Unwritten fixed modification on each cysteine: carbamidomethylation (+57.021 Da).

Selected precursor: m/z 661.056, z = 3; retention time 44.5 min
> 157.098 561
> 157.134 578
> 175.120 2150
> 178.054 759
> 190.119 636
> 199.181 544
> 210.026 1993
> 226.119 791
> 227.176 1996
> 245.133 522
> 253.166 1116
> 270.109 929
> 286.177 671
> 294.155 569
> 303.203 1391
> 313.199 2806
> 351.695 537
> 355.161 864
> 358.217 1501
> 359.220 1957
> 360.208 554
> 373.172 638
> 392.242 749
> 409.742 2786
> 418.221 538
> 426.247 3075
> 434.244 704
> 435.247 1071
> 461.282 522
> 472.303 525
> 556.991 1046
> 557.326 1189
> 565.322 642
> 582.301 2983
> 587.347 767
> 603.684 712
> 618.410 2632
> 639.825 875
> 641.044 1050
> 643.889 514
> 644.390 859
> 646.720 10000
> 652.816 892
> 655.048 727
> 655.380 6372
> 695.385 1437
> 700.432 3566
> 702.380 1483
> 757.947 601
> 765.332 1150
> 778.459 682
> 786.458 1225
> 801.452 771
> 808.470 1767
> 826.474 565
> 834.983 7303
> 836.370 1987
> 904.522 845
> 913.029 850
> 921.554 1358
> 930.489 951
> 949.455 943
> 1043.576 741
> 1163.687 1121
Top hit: [Carbamyl]-LRPGDIILLEVHRPGPR 65%
Measured neutral mass: 1980.146 Da
Peak identities:
- y15++, 834.983
- precursor-NH3+++, 655.380
- y12++, 700.432
- y4+, 426.247
- b5+, 582.301
- b2+, 313.199
- y7++, 409.742
- y1+, 175.120
- internal-II, 227.176
- b7+, 808.470
- y6-NH3+, 702.380
- b6+, 695.385
- b8+, 921.554
- y14++, 786.458
- y15+++ 13C, 557.326
- b10+, 1163.687
- y15+++, 556.991
- y8-NH3+, 930.489
- internal-PGD, 270.109
- y16++, 913.029
- b8-NH3+, 904.522
- y7-NH3+, 801.452
- y10++, 587.347
- b3-H2O+, 392.242
- y9-NH3+, 1043.576
- precursor-H2O+++, 655.048
- b13++, 778.459
- y5-NH3+, 565.322
- y13++, 757.947
- y15-NH3++, 826.474
- b1+, 157.098
- y6++, 360.208
- internal-II-CO, 199.181
- y6-NH3++, 351.695
- b8++, 461.282
- y11++, 643.889

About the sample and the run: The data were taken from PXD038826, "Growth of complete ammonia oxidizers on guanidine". The specimen is from Candidatus Nitrospira inopinata. Enzyme: trypsin. Acquisition details: instrument Q Exactive HF, fragmentation HCD.